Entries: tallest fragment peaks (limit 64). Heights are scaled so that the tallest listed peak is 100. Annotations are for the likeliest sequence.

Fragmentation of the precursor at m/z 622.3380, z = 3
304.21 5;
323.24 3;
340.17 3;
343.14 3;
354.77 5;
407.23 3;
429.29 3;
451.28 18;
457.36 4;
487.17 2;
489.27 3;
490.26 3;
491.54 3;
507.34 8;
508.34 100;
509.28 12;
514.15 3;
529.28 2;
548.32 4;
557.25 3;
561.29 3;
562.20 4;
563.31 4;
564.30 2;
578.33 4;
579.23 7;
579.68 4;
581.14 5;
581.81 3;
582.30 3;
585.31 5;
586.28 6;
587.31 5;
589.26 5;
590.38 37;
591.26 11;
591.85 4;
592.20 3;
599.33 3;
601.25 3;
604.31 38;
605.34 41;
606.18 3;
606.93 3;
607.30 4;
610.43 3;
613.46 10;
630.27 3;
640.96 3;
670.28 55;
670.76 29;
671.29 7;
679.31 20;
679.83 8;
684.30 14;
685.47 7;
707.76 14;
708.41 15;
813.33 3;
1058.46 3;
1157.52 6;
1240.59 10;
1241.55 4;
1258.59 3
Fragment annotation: {"451.28": "y(1) +K(tmtpro)", "508.34": "y(2) +G", "607.30": "y(3) +V", "304.21": "y(3)++", "708.41": "y(4) +T", "640.96": "y(9)++", "343.14": "b(3) +DQV", "585.31": "b(5) +EL", "684.30": "b(6) +V", "813.33": "b(7) +E", "407.23": "b(7)++", "1058.46": "b(9) +NM", "1157.52": "b(10) +V", "579.23": "b(10)++", "1258.59": "b(11) +T", "679.31": "b(12)++ +V", "707.76": "b(13)++ +G", "590.38": "y(3)-NH3", "1240.59": "b(11)-H2O", "670.28": "b(12)-H2O++", "557.25": "a(5)", "509.28": "y(2) isotope", "685.47": "b(6) isotope"}
Rank 1: DQVELVENMVTVGK(tmtpro) (secure, 99%)
Mods: a TMTpro tag on K14; Calculated monoisotopic mass: 1863.9937 Da; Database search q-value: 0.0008; Protein match: Adenosine 5'-monophosphoramidase HINT3 (HINT3, Q9NQE9); Precursor neutral mass: 1863.992 Da

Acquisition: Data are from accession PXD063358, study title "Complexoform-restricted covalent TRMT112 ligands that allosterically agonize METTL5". Sample from Homo sapiens. Conditions of this sample: strain: Ramos; material: cells; extract: streptavidin enrichment of probe-labelled proteins (protein-directed ABPP); method: TMT multiplex, MS3, Orbitrap; multiplexed conditions: DMSO or competitors FWG-1A, FWG-1B, FWG-2A, FWG-2B (50 µM, 3 h) followed by alkyne probes FWG-3A, FWG-3B, FWG-4A, FWG-4B (10 µM, 1 h); fraction: 05. Peptides were produced with trypsin as the protease. Fragmentation: CID. Fragment m/z values are accurate only to about 0.5.